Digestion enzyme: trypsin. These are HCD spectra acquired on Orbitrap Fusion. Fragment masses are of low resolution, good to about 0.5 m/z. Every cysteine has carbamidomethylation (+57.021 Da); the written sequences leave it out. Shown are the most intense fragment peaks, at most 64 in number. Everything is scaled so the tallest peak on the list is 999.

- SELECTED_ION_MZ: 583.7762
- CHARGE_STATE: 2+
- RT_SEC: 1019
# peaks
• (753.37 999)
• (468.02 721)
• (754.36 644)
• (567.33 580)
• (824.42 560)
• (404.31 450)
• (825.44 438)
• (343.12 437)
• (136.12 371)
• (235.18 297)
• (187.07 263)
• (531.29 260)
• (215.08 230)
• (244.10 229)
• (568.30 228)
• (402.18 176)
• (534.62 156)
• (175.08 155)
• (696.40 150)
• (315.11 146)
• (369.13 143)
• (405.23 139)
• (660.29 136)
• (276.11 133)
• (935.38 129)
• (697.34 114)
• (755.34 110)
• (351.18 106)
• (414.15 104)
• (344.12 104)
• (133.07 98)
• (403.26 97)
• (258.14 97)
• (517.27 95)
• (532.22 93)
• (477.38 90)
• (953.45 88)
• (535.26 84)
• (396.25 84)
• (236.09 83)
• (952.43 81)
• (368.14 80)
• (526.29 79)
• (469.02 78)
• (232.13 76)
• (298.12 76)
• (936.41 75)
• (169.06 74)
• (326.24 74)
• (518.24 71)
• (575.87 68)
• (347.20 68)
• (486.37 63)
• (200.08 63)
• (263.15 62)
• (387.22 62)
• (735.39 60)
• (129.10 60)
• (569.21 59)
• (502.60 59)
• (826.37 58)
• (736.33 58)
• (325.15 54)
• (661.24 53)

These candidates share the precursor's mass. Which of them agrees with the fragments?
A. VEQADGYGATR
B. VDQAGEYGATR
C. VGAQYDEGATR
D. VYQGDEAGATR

Selected: B, VDQAGEYGATR.

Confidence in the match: high
Explained peaks: 136.12 -> Imm-Y, 175.08 -> y1, 187.07 -> a2, 215.08 -> b2, 258.14 -> y2-H2O, 276.11 -> y2, 315.11 -> a3, 325.15 -> b3-H2O, 326.24 -> b3-NH3, 343.12 -> b3, 347.20 -> y3, 387.22 -> y4-NH3, 396.25 -> b4-H2O, 404.31 -> y4, 405.23 -> y4 isotope, 414.15 -> b4, 567.33 -> y5, 568.30 -> y5 isotope, 696.40 -> y6, 753.37 -> y7, 824.42 -> y8, 952.43 -> y9